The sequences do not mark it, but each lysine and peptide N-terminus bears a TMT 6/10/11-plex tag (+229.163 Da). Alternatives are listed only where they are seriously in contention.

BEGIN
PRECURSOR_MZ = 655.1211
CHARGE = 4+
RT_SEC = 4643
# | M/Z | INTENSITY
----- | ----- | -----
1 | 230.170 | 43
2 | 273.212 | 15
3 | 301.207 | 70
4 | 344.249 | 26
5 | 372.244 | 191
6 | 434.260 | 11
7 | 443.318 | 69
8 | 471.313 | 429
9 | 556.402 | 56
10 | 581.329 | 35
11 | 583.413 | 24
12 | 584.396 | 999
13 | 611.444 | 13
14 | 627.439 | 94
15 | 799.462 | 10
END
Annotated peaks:
799.462,y9++
434.260,b2+
581.329,b3+
230.170,cleaved tag
Shortlist: {"GFFPQTITQEYETIKK": 0.60, "something else": 0.40}

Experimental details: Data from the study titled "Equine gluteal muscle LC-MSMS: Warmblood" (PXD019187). Origin (species): Equus caballus. Recorded for this sample: strain: Warmblood; material: gluteus medius muscle; mixed groups: myofibrillar myopathy and control horses in one TMT10 set; extract: RIPA buffer protein extract, tryptic peptides. Proteolytic enzyme: trypsin. Spectra were acquired on Q Exactive HF.